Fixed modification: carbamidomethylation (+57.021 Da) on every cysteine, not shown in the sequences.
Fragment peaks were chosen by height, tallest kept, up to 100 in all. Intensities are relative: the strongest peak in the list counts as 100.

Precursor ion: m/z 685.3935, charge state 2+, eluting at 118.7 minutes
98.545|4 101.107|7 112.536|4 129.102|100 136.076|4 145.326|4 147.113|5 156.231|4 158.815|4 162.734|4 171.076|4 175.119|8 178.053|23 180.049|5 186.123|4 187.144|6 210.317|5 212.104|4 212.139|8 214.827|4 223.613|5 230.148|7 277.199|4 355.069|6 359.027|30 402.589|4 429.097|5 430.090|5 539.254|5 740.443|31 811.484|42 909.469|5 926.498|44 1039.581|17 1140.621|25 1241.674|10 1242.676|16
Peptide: KTTIDAPNLQLR (prob. 0.99)
Mods: none | Formula: C59H104N18O19 | Theoretical neutral mass: 1368.7725 Da | Precursor mass error: -0.0 ppm | Neutral mass: 1368.772 Da
Peak annotations: 175.119 -> y1 | 740.443 -> y6 | 811.484 -> y7 | 926.498 -> y8 | 1039.581 -> y9 | 1140.621 -> y10 | 1241.674 -> y11 | 230.148 -> b2 | 909.469 -> y8-NH3 | 212.139 -> b2-H2O | 101.107 -> a1

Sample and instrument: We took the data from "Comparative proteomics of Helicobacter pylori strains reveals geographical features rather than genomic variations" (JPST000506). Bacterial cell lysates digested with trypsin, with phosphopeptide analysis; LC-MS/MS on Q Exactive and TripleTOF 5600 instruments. Sample details: organism: Helicobacter pylori. Digest: trypsin.